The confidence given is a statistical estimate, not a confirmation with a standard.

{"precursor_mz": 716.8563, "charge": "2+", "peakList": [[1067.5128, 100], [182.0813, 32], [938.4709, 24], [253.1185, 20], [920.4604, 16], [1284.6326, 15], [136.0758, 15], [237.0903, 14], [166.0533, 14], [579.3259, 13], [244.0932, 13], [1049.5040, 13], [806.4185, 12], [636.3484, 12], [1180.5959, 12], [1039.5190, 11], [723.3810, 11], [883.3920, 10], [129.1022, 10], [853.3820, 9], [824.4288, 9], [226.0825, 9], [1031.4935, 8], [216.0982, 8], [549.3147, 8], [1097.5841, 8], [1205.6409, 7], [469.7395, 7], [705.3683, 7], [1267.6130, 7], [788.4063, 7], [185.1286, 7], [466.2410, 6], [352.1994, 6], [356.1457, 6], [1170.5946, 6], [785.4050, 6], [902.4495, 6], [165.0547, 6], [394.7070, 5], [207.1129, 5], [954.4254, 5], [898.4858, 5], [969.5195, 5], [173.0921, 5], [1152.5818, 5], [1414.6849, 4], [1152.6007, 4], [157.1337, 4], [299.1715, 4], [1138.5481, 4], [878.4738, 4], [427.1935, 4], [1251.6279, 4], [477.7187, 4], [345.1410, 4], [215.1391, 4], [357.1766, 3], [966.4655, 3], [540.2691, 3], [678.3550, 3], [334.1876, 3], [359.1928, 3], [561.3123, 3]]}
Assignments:
* 136.0758 = Y immonium
* 157.1337 = internal LA-CO
* 182.0813 = y1
* 185.1286 = internal LA
* 215.1391 = b2
* 216.0982 = internal TN
* 226.0825 = internal NE-H2O
* 244.0932 = internal NE
* 253.1185 = y2
* 334.1876 = b3-H2O
* 345.1410 = internal TNE
* 352.1994 = b3
* 357.1766 = internal NEL
* 359.1928 = internal LGST
* 466.2410 = b5
* 469.7395 = b10²⁺
* 561.3123 = b6-H2O
* 579.3259 = b6
* 636.3484 = b7
* 705.3683 = b8-H2O
* 723.3810 = b8
* 806.4185 = b9-H2O
* 824.4288 = b9
* 920.4604 = b10-H2O
* 938.4709 = b10
* 1039.5190 = a11
* 1049.5040 = b11-H2O
* 1067.5128 = b11
* 1152.6007 = a12
* 1180.5959 = b12
* 1251.6279 = b13
Suggested sequence: LTHGGLGSTNELAY - 99%
Mods: none | Theoretical neutral mass: 1431.6994 Da | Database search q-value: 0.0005 | Organism: Caenorhabditis elegans | Observed mass: 1431.698 Da | Order not shown by the fragments: L1-T2

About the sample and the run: The sample was obtained from Caenorhabditis elegans. Sample conditions: strain: syp-4::ha(ie29); gfp::cosa-1(meIs8); genotype: HA-tagged SYP-4, GFP-tagged COSA-1; material: meiotic nuclei from germline; time: young adult (48 hours after L1); medium: peptone-enriched nematode growth medium with E. coli OP50; treatment: bait: anti-HA antibody (SYP-4::HA); extract: anti-HA immunoprecipitation, in-gel digestion. The digest was prepared with chymotrypsin.